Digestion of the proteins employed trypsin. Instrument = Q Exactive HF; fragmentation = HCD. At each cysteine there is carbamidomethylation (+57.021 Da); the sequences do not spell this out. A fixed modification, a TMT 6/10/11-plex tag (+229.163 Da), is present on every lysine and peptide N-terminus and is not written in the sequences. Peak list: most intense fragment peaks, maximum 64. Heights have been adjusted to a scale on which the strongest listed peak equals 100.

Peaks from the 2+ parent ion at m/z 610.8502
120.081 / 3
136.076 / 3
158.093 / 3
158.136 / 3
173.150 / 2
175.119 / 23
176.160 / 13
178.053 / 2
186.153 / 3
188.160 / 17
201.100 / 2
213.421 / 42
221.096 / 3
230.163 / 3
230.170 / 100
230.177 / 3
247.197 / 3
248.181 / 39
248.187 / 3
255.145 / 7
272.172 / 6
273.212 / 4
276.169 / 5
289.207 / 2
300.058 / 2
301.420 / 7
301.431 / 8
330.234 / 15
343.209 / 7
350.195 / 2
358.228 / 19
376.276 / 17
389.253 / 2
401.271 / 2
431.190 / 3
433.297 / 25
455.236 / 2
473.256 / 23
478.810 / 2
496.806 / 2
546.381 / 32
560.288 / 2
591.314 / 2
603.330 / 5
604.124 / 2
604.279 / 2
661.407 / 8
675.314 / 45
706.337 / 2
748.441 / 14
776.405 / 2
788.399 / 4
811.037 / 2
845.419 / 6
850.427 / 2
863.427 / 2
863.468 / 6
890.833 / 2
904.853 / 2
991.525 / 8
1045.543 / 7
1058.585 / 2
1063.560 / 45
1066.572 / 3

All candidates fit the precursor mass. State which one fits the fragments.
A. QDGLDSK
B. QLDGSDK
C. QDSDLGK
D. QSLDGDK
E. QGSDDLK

C - QDSDLGK. Match counts for b and y ions: 6 for A, 4 for B, 12 for C, 4 for D and 4 for E.

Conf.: 99%
Fragment annotation: 230.170: whole tag, 330.234: a1, 358.228: b1, 376.276: y1, 433.297: y2, 473.256: b2, 546.381: y3, 560.288: b3, 661.407: y4, 675.314: b4, 748.441: y5, 788.399: b5, 845.419: b6, 863.468: y6